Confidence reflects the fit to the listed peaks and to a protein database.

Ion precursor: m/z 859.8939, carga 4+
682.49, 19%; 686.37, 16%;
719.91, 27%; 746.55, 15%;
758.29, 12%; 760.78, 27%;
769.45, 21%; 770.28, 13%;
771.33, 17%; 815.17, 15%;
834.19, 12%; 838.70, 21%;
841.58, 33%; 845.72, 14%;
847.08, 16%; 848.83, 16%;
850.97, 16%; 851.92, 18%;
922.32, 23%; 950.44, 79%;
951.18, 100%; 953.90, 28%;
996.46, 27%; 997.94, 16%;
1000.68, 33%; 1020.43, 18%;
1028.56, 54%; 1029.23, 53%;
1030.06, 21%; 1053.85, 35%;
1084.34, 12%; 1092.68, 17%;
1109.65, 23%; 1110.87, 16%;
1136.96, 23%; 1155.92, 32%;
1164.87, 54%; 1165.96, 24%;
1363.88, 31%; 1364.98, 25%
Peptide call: not identified
Precursor neutral mass: 3435.546 Da

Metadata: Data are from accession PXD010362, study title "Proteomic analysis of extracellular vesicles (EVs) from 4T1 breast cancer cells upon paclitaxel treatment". Organism(s): Mus musculus. The sample: strain: 4T1; material: extracellular vesicles; treatment: vehicle (cremophor); time: 72 h; medium: EV-depleted medium with 5% FBS. The peptides were measured on LTQ Orbitrap Elite. Fragment m/z values are accurate only to about 0.5.